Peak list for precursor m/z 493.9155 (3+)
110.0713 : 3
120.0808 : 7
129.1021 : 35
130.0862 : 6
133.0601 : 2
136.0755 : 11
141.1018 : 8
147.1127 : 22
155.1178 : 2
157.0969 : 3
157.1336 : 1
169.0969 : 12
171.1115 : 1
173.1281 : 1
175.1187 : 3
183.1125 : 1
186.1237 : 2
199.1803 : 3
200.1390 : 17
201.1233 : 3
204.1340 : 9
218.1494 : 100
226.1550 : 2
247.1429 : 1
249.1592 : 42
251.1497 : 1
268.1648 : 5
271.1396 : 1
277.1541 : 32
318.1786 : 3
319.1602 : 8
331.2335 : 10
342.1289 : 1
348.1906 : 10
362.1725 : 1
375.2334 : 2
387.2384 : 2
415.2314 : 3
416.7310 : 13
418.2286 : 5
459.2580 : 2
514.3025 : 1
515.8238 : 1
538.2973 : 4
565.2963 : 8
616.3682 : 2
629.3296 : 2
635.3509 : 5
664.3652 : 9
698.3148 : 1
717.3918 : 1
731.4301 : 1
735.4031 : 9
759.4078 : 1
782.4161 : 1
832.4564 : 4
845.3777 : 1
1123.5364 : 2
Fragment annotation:
y1 175.1187
y3 375.2334
y4 538.2973
y5 635.3509
y5++ 318.1786
y6 782.4161
y9 1123.5364
b6 698.3148
b7 845.3777
Imm-F 120.0808
Imm-Y 136.0755
Possible sequences:
1. MPKPEDFPYTVR, 90%
Chemical formula: C68H102N16O19S
Explained intensity: 9%
Bonds covered: 6 of 11
Observed mass: 1478.725 Da
Specificity: one end was not made by the enzyme

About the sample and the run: Proteolysis: trypsin. Note that the data were acquired on Q Exactive with HCD fragmentation.